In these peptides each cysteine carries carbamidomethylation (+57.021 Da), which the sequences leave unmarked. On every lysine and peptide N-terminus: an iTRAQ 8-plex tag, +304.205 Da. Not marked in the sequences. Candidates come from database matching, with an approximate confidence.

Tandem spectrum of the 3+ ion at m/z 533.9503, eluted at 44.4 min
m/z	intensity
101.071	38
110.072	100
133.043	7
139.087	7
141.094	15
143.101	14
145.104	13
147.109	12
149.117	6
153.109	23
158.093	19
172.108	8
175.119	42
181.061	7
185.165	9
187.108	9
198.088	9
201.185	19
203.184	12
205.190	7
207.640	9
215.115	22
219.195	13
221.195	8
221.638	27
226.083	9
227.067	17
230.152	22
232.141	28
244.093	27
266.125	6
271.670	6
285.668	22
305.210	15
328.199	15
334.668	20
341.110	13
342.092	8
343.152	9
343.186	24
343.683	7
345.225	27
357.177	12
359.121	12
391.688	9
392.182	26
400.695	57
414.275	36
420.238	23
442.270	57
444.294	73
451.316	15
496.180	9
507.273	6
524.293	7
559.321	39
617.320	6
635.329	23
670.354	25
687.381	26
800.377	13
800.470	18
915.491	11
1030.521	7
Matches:
1. HQDDLQDVIGR - firm, 99%
PTMs: only the fixed ones
Chemical formula: C60[13C]7H110N21[15N]O23
Calculated monoisotopic mass: 1598.8319 Da
Matched intensity: 69%
Bonds covered: 10 of 10
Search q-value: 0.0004
Observed mass: 1598.829 Da
Peak annotations:
175.119 y1
232.141 y2
345.225 y3
444.294 y4
559.321 y5
687.381 y6
800.470 y7
915.491 y8
1030.521 y9
442.270 b1
221.638 b1(2+)
285.668 b2(2+)
343.186 b3(2+)
800.377 b4
400.695 b4(2+)
158.093 y1-NH3
215.115 y2-NH3
328.199 y3-NH3
670.354 y6-NH3
334.668 b3-NH3(2+)
391.688 b4-H2O(2+)
392.182 b4-NH3(2+)
414.275 a1
244.093 internal QD
357.177 internal DLQ
359.121 internal QDD
101.071 imm. Q
110.072 imm. H
305.210 intact tag
343.683 b3(2+) isotope

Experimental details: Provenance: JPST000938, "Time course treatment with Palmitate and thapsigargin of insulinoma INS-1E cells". The sample was sourced from Rattus rattus. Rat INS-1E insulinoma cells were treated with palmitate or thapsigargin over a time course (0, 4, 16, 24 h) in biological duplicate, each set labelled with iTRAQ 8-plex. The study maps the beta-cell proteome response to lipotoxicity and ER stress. The protease used was trypsin. Acquisition: HCD on LTQ Orbitrap Velos.